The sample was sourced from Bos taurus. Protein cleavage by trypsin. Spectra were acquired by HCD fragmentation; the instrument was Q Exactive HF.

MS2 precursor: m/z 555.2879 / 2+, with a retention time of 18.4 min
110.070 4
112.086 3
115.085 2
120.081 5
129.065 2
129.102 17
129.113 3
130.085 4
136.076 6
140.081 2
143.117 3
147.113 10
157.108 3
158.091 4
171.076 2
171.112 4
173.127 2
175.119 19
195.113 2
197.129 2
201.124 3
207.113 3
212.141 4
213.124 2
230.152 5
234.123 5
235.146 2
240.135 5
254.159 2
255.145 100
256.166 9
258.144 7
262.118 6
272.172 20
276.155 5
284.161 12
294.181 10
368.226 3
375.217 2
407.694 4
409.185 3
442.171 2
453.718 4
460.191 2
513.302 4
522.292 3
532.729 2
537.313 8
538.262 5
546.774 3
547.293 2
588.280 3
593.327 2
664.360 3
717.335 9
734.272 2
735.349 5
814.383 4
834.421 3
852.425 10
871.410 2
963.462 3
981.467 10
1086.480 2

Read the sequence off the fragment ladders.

In neutral form, the 2+ precursor at m/z 555.2879 has a mass of 1108.561 Da.

Series: y; read from: C-terminus; start: water plus a proton (19.018):
y1 147.113: +128.095 = K
y2 276.155: +129.042 = E
y4 522.292: +246.137 = a gap that fits F + V (order open)
y5 593.327: +71.035 = A
y6 664.360: +71.033 = A
y8 852.425: +188.065 = a gap that fits G + M, or S + T (order open)
y9 981.467: +129.042 = E
From the last y ion to the intact peptide (MH+): 128.10 = K

From the N-terminus, the b series, with one proton (1.007) as its origin:
b2 258.144: +257.137 = a gap that fits E + K, or R + T (order open)
b? 588.280: +330.136 = a gap of unknown composition
b? 735.349: +147.069 = F
b? 834.421: +99.072 = V
b? 963.462: +129.041 = E
Interval from the last b ion to the full peptide (MH+ less H2O): 128.10 = K

Putting the steps together: KE{188.065}AAFVEK. This is not a full sequence.

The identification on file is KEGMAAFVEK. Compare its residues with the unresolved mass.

GM accounts for the 188.065 gap (calc. 188.062).
The whole peptide comes to 1108.559 Da, against 1108.561 measured.

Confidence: 99%
What each peak is: 147.113: y(1)+ +K, 276.155: y(2)+ +E, 522.292: y(4)+ +FV, 593.327: y(5)+ +A, 664.360: y(6)+ +A, 852.425: y(8)+ +GM, 981.467: y(9)+ +E, 258.144: b(2)+ +KE, 588.280: b(6)+, 735.349: b(7)+ +F, 834.421: b(8)+ +V, 963.462: b(9)+ +E, 129.102: y(1)-H2O+, 130.085: y(1)-NH3+, 240.135: b(2)-H2O+, 717.335: b(7)-H2O+, 230.152: a(2)+, 546.774: precursor-NH3++, 120.081: imm F